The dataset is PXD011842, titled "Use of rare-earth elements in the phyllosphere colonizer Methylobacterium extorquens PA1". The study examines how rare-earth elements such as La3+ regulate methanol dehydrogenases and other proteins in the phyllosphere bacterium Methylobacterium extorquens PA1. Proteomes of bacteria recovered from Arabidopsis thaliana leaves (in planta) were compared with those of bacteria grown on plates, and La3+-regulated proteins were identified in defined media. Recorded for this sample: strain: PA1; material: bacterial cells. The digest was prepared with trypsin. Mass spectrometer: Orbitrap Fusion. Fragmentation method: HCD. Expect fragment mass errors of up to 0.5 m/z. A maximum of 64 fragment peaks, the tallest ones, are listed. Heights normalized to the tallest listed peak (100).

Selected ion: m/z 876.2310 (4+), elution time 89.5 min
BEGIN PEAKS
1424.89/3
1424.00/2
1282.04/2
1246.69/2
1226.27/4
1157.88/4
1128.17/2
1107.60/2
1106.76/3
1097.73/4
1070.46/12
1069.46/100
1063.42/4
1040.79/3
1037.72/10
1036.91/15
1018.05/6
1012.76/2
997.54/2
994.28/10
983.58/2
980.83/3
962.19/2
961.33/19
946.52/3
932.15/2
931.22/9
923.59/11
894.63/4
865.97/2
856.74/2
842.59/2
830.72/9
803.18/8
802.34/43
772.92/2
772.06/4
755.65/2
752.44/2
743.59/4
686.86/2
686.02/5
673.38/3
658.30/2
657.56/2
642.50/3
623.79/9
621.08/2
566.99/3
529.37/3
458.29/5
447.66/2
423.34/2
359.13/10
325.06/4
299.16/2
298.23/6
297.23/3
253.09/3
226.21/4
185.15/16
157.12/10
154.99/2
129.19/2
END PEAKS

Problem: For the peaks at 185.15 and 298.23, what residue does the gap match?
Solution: Here the gap is 113.08, a match for leucine or isoleucine (L/I) with its residue mass of 113.08.

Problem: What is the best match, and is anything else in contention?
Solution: AIIPGAVISVRPVGVLVMEDDGGEDEKIIAVPSR (confidence 99%)

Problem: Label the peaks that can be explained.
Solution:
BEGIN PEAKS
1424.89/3 [?]
1424.00/2 [?]
1282.04/2 [?]
1246.69/2 [?]
1226.27/4 [?]
1157.88/4 [?]
1128.17/2 [?]
1107.60/2 [?]
1106.76/3 [?]
1097.73/4 [?]
1070.46/12 [?]
1069.46/100 [?]
1063.42/4 [?]
1040.79/3 [?]
1037.72/10 [?]
1036.91/15 [y19++ or y30+++]
1018.05/6 [?]
1012.76/2 [?]
997.54/2 [?]
994.28/10 [y28+++]
983.58/2 [?]
980.83/3 [y18++]
962.19/2 [?]
961.33/19 [y27+++]
946.52/3 [?]
932.15/2 [?]
931.22/9 [y17++]
923.59/11 [y26+++]
894.63/4 [?]
865.97/2 [?]
856.74/2 [?]
842.59/2 [?]
830.72/9 [?]
803.18/8 [?]
802.34/43 [?]
772.92/2 [?]
772.06/4 [b16++]
755.65/2 [y7]
752.44/2 [?]
743.59/4 [?]
686.86/2 [?]
686.02/5 [?]
673.38/3 [?]
658.30/2 [?]
657.56/2 [?]
642.50/3 [y6]
623.79/9 [?]
621.08/2 [y17+++]
566.99/3 [?]
529.37/3 [y5]
458.29/5 [y4]
447.66/2 [?]
423.34/2 [?]
359.13/10 [y3]
325.06/4 [?]
299.16/2 [?]
298.23/6 [b3]
297.23/3 [?]
253.09/3 [?]
226.21/4 [?]
185.15/16 [b2]
157.12/10 [a2 or y1-H2O]
154.99/2 [?]
129.19/2 [?]
END PEAKS

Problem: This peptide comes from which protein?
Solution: Inorganic pyrophosphatase (ppa, A0A1S1P3D7), residues 79 to 112.

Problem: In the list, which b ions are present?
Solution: b2, b3 and b16.